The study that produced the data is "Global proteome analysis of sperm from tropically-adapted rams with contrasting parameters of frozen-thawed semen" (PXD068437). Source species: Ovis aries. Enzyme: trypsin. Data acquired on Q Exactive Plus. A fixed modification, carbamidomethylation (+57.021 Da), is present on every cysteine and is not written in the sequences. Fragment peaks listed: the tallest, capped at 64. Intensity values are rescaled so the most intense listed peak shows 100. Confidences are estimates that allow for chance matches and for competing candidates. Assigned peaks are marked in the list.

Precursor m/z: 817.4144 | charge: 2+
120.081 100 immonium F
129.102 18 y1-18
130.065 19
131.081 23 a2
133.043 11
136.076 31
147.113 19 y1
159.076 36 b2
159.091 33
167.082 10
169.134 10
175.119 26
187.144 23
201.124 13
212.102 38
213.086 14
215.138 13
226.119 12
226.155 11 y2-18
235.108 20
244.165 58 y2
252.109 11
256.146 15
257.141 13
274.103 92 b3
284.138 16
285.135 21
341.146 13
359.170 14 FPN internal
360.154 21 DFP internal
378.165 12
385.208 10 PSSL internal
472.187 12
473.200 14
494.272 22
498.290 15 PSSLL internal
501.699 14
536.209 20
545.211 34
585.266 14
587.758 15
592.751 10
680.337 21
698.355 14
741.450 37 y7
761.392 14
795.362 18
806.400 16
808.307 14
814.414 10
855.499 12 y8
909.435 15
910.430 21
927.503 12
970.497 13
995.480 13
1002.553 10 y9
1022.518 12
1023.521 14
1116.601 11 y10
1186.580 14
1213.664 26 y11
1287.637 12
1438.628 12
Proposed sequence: SADFPNFNPSSLLPK
Confidence: 0.99
Modifications: none
Calculated mass: 1632.8148 Da
Error: -0.3 ppm
Intensity explained: 40%
Backbone bonds with an ion: 9 of 14
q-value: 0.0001
Precursor neutral mass: 1632.814 Da